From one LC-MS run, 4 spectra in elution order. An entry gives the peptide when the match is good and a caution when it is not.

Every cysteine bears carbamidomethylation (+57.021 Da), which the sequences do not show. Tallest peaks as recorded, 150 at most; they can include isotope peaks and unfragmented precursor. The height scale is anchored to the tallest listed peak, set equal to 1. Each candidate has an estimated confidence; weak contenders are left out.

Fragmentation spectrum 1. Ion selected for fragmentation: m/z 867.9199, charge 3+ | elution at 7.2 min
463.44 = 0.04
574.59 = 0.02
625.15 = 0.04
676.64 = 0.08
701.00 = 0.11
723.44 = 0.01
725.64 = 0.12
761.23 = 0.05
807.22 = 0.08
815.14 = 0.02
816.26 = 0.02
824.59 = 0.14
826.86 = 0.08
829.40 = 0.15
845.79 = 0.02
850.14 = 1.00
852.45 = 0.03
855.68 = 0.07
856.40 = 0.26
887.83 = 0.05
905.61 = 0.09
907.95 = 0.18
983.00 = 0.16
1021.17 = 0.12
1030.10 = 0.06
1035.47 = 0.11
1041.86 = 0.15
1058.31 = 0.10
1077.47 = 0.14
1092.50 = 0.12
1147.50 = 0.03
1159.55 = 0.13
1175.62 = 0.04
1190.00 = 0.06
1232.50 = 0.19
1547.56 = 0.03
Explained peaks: none made
First choice: unidentified

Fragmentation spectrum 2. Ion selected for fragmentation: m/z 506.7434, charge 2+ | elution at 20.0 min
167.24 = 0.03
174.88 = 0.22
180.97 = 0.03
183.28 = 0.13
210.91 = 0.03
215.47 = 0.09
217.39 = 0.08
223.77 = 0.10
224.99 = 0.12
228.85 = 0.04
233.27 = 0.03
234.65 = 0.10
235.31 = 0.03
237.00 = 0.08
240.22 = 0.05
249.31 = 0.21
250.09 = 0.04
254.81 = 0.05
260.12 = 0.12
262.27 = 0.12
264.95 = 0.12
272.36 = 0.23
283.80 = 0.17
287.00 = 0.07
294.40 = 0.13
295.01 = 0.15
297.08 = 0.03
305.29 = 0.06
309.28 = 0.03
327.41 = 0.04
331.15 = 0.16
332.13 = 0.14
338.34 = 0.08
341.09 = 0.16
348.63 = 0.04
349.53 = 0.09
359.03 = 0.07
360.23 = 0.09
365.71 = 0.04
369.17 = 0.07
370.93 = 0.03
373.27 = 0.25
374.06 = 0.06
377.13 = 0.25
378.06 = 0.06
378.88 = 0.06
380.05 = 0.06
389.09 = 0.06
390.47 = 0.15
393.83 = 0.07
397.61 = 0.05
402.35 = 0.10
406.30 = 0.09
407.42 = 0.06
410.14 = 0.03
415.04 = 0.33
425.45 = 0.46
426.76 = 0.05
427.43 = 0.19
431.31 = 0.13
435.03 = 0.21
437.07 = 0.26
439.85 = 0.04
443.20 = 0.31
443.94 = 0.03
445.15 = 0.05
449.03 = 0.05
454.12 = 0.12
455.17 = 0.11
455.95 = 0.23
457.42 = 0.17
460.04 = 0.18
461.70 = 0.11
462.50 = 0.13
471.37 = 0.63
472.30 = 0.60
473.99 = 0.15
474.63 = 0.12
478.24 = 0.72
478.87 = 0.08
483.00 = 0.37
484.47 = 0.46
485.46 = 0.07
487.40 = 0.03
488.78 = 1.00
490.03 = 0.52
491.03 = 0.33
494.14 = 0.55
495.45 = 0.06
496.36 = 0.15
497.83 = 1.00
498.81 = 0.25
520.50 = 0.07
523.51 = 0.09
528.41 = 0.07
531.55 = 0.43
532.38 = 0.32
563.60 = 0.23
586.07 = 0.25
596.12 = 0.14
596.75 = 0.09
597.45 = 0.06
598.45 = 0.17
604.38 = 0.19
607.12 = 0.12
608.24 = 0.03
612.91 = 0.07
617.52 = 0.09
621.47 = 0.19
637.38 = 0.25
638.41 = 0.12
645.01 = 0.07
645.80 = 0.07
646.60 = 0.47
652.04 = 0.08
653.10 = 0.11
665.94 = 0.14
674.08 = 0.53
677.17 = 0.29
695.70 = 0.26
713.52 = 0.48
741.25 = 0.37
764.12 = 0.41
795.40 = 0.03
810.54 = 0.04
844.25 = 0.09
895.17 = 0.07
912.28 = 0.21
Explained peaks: none made
First choice: unassigned

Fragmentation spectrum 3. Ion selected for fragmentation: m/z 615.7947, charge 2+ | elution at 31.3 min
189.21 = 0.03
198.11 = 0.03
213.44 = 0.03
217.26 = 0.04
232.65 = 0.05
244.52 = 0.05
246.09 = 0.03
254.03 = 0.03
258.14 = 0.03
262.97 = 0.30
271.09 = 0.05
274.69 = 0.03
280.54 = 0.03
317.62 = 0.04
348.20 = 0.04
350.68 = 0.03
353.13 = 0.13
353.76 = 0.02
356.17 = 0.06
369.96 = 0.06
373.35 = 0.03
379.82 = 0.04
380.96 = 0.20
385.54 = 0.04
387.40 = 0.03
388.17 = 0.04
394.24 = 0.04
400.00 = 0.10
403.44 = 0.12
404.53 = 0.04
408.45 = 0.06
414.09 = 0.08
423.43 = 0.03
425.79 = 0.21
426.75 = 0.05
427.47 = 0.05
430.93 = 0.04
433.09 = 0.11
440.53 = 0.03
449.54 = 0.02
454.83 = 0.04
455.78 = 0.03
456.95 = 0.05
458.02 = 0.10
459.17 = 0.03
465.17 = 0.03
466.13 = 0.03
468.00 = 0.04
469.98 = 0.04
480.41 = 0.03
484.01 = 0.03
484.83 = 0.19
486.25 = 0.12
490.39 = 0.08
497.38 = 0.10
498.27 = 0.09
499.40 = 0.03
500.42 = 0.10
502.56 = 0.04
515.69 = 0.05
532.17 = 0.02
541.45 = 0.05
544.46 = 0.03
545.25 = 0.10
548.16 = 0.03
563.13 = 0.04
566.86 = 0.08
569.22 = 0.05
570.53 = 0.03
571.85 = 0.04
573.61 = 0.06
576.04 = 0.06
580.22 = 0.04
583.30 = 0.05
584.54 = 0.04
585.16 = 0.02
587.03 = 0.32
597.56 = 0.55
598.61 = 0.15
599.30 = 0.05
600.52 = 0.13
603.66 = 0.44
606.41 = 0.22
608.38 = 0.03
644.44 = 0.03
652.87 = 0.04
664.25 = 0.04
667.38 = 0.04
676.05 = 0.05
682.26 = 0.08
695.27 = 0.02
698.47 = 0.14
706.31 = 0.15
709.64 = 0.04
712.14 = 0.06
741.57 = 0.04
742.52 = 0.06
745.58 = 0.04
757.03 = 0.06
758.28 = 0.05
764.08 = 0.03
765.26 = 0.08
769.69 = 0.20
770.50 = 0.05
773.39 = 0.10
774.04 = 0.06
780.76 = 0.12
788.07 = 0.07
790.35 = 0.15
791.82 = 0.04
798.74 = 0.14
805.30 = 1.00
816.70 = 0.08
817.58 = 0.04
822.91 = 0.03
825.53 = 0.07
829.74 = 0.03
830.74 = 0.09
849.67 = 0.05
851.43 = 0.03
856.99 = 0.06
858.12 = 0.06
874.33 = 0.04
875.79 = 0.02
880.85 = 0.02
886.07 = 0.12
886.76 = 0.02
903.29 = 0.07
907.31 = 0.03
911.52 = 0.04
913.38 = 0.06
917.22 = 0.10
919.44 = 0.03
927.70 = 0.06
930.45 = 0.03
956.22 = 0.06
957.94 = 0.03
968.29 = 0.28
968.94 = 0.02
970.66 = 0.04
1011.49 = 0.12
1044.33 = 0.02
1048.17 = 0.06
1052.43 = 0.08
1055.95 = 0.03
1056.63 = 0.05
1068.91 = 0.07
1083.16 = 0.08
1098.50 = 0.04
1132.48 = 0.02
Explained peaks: none made
First choice: not identified

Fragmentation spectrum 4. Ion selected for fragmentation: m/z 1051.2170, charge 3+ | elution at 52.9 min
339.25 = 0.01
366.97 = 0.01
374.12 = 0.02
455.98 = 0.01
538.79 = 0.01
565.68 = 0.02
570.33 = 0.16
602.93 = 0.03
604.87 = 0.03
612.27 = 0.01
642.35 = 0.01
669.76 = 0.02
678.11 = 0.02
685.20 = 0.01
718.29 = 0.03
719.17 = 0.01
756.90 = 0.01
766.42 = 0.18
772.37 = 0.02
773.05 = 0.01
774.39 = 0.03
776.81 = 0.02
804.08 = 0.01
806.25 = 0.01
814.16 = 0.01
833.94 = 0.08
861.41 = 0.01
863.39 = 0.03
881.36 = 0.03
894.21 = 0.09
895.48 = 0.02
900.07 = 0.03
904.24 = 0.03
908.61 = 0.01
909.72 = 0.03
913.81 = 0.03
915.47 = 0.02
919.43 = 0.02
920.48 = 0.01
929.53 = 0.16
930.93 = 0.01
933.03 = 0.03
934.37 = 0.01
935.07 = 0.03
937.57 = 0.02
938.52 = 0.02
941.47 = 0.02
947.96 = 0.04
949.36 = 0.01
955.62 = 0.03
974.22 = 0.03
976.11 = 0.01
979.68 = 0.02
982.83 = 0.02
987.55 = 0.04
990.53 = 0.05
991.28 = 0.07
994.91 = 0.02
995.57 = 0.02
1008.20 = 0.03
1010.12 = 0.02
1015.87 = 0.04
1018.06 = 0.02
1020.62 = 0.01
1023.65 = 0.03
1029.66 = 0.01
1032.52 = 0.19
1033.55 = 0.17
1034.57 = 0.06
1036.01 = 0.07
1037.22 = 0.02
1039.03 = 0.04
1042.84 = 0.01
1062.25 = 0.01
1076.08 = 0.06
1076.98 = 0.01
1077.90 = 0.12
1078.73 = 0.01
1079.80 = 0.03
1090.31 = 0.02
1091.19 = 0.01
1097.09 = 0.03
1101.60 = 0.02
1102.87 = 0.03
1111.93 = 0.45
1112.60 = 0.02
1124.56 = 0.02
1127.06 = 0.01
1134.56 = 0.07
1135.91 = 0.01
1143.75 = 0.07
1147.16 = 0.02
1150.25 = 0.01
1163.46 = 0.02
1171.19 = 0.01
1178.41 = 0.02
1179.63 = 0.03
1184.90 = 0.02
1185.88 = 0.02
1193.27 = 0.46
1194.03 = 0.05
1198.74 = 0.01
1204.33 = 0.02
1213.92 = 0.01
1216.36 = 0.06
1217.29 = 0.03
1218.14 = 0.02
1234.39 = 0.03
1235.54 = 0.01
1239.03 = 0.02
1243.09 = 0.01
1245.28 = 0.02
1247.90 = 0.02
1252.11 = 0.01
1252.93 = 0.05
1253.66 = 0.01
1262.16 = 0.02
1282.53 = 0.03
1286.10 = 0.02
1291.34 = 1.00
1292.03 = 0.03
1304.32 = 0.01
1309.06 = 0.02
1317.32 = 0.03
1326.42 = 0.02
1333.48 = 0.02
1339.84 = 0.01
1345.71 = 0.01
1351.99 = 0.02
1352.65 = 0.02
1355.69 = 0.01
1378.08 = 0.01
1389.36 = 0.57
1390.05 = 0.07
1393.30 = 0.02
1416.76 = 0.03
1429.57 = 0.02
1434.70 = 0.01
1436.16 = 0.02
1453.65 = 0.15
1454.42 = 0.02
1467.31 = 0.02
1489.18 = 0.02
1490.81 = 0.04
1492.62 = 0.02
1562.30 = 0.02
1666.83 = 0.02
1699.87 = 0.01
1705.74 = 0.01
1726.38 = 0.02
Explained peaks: y5 (570.33), y7 (766.42), y8 (929.53), b17^2+ (833.94), b22^2+ (1111.93), b23^2+ (1193.27), b25^2+ (1291.34), b27^2+ (1389.36), b28^2+ (1453.65)
First choice: ICGVCTGTHAIAALAAVEDALQYPVPVQAR
Chance of being right: 80%
Alternatives: anything else (confidence 20%)

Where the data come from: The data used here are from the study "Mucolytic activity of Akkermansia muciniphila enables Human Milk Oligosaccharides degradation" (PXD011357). Sample: Akkermansia muciniphila ATCC BAA-835. Sample details: strain: Muc T (ATCC BAA-835); material: cells; genotype: wild type; medium: basal medium with 0.5% purified mucin; time: 15 h. The enzyme used for digestion was trypsin. The peptide ions were fragmented by CID; the mass spectrometer was LTQ Orbitrap. MS2 resolution: low (0.5 m/z tolerance).